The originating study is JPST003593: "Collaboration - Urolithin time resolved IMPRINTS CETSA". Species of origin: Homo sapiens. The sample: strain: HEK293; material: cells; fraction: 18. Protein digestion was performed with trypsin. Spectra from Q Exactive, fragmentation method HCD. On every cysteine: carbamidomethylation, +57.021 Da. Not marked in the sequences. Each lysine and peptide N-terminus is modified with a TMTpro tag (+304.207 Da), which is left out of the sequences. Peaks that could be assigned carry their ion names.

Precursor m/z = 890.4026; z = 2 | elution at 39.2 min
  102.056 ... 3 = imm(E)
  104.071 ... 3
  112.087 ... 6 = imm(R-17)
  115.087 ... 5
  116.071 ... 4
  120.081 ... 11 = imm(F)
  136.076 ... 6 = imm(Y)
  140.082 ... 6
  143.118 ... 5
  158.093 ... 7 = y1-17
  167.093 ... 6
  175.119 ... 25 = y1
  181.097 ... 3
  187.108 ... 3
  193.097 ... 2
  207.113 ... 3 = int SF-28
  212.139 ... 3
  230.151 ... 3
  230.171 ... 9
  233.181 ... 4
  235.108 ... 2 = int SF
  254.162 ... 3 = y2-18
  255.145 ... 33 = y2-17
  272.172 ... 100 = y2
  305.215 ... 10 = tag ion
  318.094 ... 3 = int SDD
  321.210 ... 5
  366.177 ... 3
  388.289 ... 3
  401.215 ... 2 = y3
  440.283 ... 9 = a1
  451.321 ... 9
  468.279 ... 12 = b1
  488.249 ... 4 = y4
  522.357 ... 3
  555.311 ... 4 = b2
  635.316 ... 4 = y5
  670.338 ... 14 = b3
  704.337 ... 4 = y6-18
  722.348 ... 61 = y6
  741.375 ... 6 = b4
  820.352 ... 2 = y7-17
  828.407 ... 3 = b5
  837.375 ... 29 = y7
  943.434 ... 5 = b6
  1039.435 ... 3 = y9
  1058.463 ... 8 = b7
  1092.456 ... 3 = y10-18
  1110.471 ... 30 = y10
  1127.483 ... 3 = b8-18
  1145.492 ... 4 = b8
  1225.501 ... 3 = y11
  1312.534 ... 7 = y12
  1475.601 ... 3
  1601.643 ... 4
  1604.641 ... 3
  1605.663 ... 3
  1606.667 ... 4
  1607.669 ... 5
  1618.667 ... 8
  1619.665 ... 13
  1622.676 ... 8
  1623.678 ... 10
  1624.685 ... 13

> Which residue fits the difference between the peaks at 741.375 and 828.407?
Peak-to-peak difference 87.032; matches serine (S), residue mass 87.032.

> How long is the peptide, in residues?
It contains 13 residues.

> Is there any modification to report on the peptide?
Modifications to report: none.

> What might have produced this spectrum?
#1 YSDASDDSFSEPR: 0.99

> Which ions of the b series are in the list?
b1, b2, b3, b4, b5, b6, b7 and b8.

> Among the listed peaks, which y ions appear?
y1, y2, y3, y4, y5, y6, y7, y9, y10, y11 and y12.